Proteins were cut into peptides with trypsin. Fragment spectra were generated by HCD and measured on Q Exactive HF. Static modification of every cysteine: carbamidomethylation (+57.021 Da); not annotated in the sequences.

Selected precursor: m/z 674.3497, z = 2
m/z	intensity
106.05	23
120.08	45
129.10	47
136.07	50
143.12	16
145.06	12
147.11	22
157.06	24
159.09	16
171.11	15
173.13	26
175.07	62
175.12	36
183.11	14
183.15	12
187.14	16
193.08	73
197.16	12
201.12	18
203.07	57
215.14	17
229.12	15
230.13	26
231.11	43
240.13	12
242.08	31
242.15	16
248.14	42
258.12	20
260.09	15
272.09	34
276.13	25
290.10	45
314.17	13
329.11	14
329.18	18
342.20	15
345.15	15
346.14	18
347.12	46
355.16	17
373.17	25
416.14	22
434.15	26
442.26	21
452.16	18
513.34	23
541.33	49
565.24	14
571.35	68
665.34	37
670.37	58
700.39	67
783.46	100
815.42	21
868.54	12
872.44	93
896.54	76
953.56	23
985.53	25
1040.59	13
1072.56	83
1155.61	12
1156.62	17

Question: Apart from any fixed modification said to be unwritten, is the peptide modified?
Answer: No, none to report.

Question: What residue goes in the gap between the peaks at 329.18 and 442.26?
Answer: The gap is 113.08, which matches leucine or isoleucine (L/I), residue mass 113.08.

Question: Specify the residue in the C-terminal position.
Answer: That is serine (S).

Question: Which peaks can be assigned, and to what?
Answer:
mz,ion
106.05,y1
175.07,y2-H2O
183.11,b2-NH3
193.08,y2
242.08,int GSD-H2O
260.09,int GSD
290.10,y3-H2O
314.17,int AEL
329.18,b3
342.20,int ELV
347.12,int GSDS
373.17,int LGSD
434.15,y5-H2O
442.26,b4
452.16,y5
513.34,a5
541.33,b5
565.24,y6
665.34,precursor-H2O(2+)
670.37,b6
783.46,b7
868.54,a8
896.54,b8
953.56,b9
1040.59,b10

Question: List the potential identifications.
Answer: KAELVELLGSDSS (confidence 90%)

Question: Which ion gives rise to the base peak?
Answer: m/z 783.46 is labelled b7, which refers to the first 7 residues (KAELVEL), charge 1+.

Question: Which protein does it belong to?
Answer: Rho-N domain-containing protein 1, chloroplastic (RHON1, Q94K75, Arabidopsis thaliana), residues 389 to 401; the same sequence is also encoded elsewhere (other genes: 3).

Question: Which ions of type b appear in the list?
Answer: b3, b4, b5, b6, b7, b8, b9 and b10.